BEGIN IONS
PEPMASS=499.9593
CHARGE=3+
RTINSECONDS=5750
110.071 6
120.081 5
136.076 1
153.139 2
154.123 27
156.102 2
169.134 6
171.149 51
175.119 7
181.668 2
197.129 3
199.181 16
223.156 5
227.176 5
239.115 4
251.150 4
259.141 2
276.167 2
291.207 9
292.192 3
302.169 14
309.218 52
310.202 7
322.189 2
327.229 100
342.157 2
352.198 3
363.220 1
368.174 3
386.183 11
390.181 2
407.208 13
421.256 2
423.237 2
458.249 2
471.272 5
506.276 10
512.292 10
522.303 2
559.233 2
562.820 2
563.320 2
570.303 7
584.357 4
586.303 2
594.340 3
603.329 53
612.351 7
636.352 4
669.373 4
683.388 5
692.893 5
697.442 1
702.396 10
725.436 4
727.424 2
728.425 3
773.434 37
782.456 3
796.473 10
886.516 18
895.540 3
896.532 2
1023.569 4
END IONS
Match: ILFTHIAVPVMTR
Estimated confidence: 99%
Mods: none; Elemental formula: C70H116N18O16S; Calculated monoisotopic mass: 1496.8537 Da; Matched intensity: 51%; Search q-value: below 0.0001; Protein: Uncharacterized protein Rv1265 (Rv1265, P9WM49); Protein's organism: Mycobacterium tuberculosis; Precursor neutral mass: 1496.856 Da; Stretches of unproven order: none
Assigned peaks:
175.119 → y1
276.167 → y2
407.208 → y3
506.276 → y4
603.329 → y5
302.169 → y5++
702.396 → y6
773.434 → y7
886.516 → y8
1023.569 → y9
512.292 → y9++
562.820 → y10++
636.352 → y11++
692.893 → y12++
227.176 → b2
612.351 → b5
725.436 → b6
363.220 → b6++
796.473 → b7
895.540 → b8
259.141 → y2-NH3
390.181 → y3-NH3
586.303 → y5-NH3
594.340 → b5-H2O
199.181 → a2
584.357 → a5
697.442 → a6
169.134 → int VP-CO
197.129 → int VP
223.156 → int HI-CO
239.115 → int TH
251.150 → int HI
322.189 → int HIA
352.198 → int THI
368.174 → int FTH-H2O
386.183 → int FTH
421.256 → int HIAV
423.237 → int THIA
110.071 → Imm-H
120.081 → Imm-F
563.320 → y10++ iso1

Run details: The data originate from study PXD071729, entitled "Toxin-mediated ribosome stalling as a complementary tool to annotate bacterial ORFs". Sample origin: Mycobacterium tuberculosis H37Rv. The proteins were cleaved with trypsin. The mass spectrometer was Orbitrap Eclipse.